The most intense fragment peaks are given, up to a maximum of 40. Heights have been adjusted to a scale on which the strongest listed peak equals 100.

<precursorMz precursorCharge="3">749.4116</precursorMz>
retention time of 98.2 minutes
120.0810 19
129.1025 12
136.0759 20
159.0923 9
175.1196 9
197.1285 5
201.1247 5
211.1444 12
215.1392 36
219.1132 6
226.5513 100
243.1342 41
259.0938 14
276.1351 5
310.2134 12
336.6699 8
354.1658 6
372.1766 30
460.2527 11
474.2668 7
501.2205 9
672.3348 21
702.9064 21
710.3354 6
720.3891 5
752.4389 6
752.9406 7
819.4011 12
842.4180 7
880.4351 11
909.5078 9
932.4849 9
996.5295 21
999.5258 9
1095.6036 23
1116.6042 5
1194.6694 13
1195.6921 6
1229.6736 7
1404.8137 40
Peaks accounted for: y8 = 909.5078, y9 +S = 996.5295, y10 +V = 1095.6036, y11 +V = 1194.6694, y13 +PL = 1404.8137, y13++ = 702.9064, y14++ +V = 752.4389, b2 +IE = 243.1342, b3 +E = 372.1766, b7 = 842.4180, y1-H2O = 129.1025, b3-H2O = 354.1658, a2 = 215.1392, internal VP = 197.1285, internal PL = 211.1444, internal EE = 259.0938, internal VPL = 310.2134, internal EEIE = 501.2205, imm(F) = 120.0810, y14++ isotope = 752.9406
ID: IEEIEEVPLVVSSAIESFKK
Est. probability: 90%
Runners-up: none
Modified residues: none; Chemical formula: C102H168N22O34; Calculated monoisotopic mass: 2245.2093 Da; Precursor error: +1.6 ppm; Cleavages seen: 8 of 19; Precursor neutral mass: 2245.213 Da; Order not shown by the fragments: I1-E2, I4-E6, P8-L9, S13-K20
Likely interfering peptide: GAFLGPASQEGIAILFPDTSPR/3 at m/z 748.73, with y1 = 175.1196, b3 = 276.1351, y4 = 460.2527, y6 = 672.3348, y7 = 819.4011, y8 = 932.4849, y10 = 1116.6042

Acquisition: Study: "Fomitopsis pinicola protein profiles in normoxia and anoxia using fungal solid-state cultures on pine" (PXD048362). This one is from Fomitopsis pinicola. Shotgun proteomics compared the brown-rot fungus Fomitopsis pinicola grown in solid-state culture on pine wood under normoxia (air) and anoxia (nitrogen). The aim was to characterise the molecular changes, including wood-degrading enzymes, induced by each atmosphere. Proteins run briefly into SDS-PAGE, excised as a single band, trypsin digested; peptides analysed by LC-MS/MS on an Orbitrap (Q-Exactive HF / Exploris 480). Enzymatic digestion was performed using trypsin. The data come from Orbitrap Exploris 480.